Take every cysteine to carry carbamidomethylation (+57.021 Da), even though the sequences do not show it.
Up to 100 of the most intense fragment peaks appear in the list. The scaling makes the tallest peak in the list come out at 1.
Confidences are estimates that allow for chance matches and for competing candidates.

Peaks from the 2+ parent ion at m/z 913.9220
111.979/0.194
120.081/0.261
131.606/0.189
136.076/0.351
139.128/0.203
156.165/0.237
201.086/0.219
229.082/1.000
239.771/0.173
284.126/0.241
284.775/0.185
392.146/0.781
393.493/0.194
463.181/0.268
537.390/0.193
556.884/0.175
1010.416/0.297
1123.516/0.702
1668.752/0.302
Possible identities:
#1 [Delta:H(2)C(2)]-SDYAQLLEDMQNAFR	0.40
#2 something unlisted	0.60
Measured neutral mass: 1825.829 Da
Fragment assignments:
- b(2), 229.082
- b(3), 392.146
- y(9), 1123.516
- Imm-Y, 136.076
- y(8), 1010.416
- b(4), 463.181
- Imm-F, 120.081
- a(2), 201.086

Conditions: Organism(s): Homo sapiens. Conditions of this sample: run type: fraction series; material: kidney cortex biopsy, pooled; fraction: gel slice 11. Digestion: trypsin. What were the spectra measured on? Q Exactive HF.